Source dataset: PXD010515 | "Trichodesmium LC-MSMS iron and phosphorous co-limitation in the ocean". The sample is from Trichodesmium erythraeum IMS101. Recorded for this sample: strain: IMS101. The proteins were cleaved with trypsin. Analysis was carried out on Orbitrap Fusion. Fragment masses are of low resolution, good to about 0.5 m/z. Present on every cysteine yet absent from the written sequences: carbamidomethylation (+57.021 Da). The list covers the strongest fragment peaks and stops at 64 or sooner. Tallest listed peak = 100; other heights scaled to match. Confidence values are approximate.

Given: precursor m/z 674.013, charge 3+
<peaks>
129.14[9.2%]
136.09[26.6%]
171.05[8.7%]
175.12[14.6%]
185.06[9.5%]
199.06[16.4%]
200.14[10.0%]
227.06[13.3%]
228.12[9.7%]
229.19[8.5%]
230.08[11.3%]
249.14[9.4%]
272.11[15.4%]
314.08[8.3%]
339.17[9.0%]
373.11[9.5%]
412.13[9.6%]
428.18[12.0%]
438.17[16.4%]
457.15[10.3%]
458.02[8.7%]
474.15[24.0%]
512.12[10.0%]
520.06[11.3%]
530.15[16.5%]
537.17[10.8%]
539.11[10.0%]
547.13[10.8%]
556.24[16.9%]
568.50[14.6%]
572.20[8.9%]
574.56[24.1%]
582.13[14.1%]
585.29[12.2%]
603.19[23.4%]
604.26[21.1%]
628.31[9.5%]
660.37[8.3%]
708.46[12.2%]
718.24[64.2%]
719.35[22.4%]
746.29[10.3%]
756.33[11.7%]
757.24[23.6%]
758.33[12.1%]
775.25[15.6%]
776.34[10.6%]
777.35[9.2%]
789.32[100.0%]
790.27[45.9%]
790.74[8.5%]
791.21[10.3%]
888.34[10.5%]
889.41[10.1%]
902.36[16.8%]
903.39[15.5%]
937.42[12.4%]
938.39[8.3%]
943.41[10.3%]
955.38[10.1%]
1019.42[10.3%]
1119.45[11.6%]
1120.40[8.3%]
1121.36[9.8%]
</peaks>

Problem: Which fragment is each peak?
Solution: 175.12 -> y1, 272.11 -> y2, 373.11 -> y3, 474.15 -> y4, 603.19 -> y5, 718.24 -> y6, 789.32 -> y7, 902.36 -> y8, 628.31 -> b6, 757.24 -> b7, 955.38 -> b9, 457.15 -> y4-NH3, 339.17 -> b3-H2O, 438.17 -> b4-H2O, 937.42 -> b9-H2O, 428.18 -> a4 or b8++, 136.09 -> imm(Y), 719.35 -> y6 M+1, 758.33 -> b7 M+1, 790.27 -> y7 M+1, 938.39 -> b9-H2O M+1

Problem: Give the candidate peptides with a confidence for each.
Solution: VKEVTAEPTYIADETTPR
Match confidence: confident

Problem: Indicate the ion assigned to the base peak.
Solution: The ion observed at m/z 789.32 is y7. It represents the last 7 residues (ADETTPR), charge 1+.